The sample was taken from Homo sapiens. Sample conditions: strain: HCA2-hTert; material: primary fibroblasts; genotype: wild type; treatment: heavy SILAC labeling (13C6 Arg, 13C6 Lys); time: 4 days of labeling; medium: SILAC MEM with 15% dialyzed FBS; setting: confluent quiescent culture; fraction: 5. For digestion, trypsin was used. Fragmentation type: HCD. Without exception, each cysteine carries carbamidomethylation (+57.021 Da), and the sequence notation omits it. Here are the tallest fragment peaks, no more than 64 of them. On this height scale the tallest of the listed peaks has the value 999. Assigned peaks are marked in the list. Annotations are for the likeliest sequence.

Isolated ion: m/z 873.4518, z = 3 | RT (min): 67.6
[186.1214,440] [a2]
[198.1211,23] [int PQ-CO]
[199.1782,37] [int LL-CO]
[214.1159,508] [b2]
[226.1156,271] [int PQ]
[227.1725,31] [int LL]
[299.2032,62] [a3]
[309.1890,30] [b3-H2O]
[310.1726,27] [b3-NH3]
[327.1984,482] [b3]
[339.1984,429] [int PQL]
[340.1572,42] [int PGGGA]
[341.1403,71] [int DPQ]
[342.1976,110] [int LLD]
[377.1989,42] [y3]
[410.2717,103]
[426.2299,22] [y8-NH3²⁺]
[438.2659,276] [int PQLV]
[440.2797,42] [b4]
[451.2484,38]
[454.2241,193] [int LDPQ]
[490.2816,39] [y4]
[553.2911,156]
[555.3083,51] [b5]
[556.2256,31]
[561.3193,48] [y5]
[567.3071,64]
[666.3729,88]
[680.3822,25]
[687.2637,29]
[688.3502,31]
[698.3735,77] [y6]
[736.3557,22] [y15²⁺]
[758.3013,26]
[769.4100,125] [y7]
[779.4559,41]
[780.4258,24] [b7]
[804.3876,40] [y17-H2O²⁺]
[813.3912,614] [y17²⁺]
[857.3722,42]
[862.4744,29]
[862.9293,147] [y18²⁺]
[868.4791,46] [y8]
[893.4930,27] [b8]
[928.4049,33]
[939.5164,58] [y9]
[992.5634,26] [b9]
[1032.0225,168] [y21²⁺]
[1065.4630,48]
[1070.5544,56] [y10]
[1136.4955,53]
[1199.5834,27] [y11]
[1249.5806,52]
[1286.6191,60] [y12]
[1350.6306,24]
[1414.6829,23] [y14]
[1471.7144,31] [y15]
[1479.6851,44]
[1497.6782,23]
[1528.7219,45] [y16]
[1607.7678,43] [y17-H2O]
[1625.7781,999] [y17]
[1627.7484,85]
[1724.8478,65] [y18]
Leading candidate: NVLLDPQLVPGGGASEMAVAHALTEK at M+1, highly likely, 90%
Molecular formula: C114H189N31O37S; Theoretical neutral mass: 2616.3581 Da; Share of listed intensity explained: 85%; Cleavages seen: 20 of 25; From protein: T-complex protein 1 subunit gamma (CCT3, P49368); Protein positions: 400-425; Taxon: Homo sapiens; Measured neutral mass: 2617.334 Da (M+1 peak); Residues the ladder does not order: N1-V2, P6-Q7, G13-A14, T24-K26